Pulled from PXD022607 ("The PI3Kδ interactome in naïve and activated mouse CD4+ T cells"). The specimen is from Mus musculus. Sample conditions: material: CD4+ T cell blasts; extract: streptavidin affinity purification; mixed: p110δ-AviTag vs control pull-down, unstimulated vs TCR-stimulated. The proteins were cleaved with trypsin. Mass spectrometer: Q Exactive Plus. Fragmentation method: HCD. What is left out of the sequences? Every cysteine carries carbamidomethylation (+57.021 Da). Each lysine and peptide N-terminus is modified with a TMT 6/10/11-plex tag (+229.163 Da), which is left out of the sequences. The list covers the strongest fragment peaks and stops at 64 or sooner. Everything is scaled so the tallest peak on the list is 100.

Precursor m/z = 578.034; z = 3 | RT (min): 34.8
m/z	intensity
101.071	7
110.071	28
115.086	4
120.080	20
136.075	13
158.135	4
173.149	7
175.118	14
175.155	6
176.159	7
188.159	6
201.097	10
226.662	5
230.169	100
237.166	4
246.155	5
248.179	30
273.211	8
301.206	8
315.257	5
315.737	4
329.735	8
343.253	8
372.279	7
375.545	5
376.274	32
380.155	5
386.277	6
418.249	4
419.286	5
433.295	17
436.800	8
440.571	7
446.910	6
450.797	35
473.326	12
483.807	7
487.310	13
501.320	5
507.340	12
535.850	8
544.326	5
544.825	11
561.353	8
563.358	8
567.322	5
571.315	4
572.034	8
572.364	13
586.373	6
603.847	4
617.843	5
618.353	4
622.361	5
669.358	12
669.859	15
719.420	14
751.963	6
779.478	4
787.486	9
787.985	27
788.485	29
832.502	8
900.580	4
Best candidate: AKLELGTQGK
Confidence: near certain, 99%
Molecular formula: C69[13C]12H141N16[15N]3O21 | Matched intensity: 43% | Bonds covered: 9 of 9 | Observed mass: 1731.080 Da | Order not fixed by the main ion series: none
Fragment annotation:
230.169	cleaved tag
450.797	b4^2
376.274	y1
433.295	y2
719.420	y5
572.364	parent-H2O^3 iso1
507.340	b5^2
561.353	y3
329.735	b2^2
301.206	b1
535.850	b6^2
832.502	y6
572.034	parent-H2O^3
273.211	a1
101.071	imm. Q
586.373	b7^2
386.277	b3^2
544.326	y3-NH3
900.580	b4